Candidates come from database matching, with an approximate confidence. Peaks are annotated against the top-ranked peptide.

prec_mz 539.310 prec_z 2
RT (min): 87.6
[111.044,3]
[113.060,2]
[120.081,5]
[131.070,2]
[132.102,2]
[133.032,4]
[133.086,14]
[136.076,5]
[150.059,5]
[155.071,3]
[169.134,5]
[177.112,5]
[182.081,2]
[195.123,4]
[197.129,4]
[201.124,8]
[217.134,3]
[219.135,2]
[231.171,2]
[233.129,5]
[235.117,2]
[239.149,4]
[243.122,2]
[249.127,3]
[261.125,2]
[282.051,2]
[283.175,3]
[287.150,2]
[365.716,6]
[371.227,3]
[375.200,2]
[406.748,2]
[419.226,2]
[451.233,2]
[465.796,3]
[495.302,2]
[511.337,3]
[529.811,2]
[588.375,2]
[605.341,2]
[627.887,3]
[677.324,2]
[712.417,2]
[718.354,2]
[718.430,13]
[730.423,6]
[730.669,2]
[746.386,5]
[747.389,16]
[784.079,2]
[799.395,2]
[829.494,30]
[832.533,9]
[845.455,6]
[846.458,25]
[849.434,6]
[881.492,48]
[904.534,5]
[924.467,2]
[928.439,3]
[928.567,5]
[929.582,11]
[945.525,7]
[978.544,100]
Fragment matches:
m/z 136.076: imm(Y)
m/z 150.059: y1
m/z 169.134: a2
m/z 197.129: b2
m/z 201.124: int VT
m/z 233.129: int PY-CO
m/z 249.127: y2
m/z 261.125: int PY
m/z 605.341: y5
m/z 718.430: y6
m/z 730.423: int PYLRVT
m/z 829.494: b7
m/z 881.492: y7
m/z 928.567: b8
m/z 978.544: y8
First choice: VPYLRVTVM
Certainty: 85%
Could also be: VPYLRTVVM (10%)
The order of two neighbouring residues is in doubt.
Intensity explained: 53%
Backbone bonds with an ion: 6 of 8
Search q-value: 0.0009
Source protein: Lymphocyte transmembrane adapter 1 (LAX1, Q8IWV1)
Protein positions: 69-77
Protein's organism: Homo sapiens
Precursor neutral mass: 1076.605 Da
Residues whose order the peaks leave open: R5-T7

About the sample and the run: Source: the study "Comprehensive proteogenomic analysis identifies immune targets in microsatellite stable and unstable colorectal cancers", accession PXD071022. Taxonomy: Homo sapiens. Conditions of this sample: material: primary tumor tissue (colon); clinical group: colorectal adenocarcinoma; extract: HLA class I peptides (W6/32 immunoprecipitation). Note that the peptides were measured with no protease digestion. Acquisition was done on Orbitrap Ascend.